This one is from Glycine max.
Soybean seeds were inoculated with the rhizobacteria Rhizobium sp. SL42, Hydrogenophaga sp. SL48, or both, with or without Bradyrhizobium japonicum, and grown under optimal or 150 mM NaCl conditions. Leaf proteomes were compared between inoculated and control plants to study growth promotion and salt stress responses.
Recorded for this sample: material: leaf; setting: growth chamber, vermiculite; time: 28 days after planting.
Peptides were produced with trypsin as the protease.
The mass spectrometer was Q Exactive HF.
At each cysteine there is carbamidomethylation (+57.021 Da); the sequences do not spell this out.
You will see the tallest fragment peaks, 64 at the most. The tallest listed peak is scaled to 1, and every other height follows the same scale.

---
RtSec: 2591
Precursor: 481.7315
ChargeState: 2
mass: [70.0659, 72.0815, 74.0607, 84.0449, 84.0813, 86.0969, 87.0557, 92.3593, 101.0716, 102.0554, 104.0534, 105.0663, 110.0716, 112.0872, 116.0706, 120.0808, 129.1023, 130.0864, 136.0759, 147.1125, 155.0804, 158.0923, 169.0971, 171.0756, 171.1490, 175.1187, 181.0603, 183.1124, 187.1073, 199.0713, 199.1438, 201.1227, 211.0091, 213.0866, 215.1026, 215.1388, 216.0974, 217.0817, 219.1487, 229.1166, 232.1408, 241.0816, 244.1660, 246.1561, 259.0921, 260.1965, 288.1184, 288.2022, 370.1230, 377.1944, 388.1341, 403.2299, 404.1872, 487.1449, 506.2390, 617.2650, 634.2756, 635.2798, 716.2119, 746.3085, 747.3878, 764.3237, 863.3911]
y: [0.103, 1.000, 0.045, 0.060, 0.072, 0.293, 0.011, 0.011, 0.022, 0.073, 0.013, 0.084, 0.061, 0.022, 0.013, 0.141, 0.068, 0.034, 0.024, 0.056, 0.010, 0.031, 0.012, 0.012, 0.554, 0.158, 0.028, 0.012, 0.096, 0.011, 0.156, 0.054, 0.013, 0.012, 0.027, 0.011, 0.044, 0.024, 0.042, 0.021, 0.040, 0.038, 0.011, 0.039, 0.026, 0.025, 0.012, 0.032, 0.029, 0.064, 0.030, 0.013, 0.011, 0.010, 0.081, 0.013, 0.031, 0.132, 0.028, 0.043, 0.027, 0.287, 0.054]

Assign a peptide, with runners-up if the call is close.
VVEEEMAR (prob. 90%)

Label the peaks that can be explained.
72.08 = immonium V; 84.04 = immonium E-H2O; 102.06 = immonium E; 104.05 = immonium M; 112.09 = immonium R-NH3; 158.09 = y1-NH3+; 171.15 = a2+; 175.12 = y1+; 199.14 = b2+; 201.12 = internal VE-CO; 229.12 = internal VE; 241.08 = internal EE-H2O; 246.16 = y2+; 259.09 = internal EE; 370.12 = internal EEE-H2O; 377.19 = y3+; 388.13 = internal EEE; 506.24 = y4+; 617.27 = y5-H2O+; 635.28 = y5+; 746.31 = y6-H2O+; 764.32 = y6+; 863.39 = y7+

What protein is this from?
Malate synthase, glyoxysomal (P45458), residues 503 to 510 (other genes whose proteins hold it: 3).

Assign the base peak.
The ion observed at m/z 72.0815 is immonium V. It represents the immonium ion of valine.

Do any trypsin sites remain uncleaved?
None.

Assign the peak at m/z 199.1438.
The signal at m/z 199.1438 corresponds to b2+, namely the first 2 residues (VV), charge 1+.